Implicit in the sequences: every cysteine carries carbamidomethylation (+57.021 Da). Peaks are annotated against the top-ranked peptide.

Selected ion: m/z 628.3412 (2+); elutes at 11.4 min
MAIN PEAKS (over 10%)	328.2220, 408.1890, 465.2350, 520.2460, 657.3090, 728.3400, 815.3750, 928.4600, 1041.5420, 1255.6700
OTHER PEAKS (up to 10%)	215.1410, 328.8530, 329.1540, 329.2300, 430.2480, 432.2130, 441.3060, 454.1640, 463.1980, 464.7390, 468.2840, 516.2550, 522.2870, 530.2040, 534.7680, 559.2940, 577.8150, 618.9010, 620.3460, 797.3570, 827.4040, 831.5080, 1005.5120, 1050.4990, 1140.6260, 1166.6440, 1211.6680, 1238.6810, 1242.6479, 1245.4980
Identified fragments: 1041.54 -> y10, 1255.67 -> precursor, 815.38 -> y8, 657.31 -> y6, 928.46 -> y9, 520.25 -> y5, 728.34 -> y7, 408.19 -> y8++, 328.22 -> b3, 464.74 -> y9++, 441.31 -> b4, 215.14 -> b2, 329.15 -> y6++, 797.36 -> y8-H2O, 577.82 -> y11++
Possible peptides:
1. TILISAHGNSSR - 0.99
Modified residues: none
Elemental formula: C52H90N18O18
Precursor error: -0.2 ppm
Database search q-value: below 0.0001
Species: Homo sapiens
Order not shown by the fragments: G8-R12

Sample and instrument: Organism(s): Homo sapiens. The digestion used trypsin. Spectra from maXis.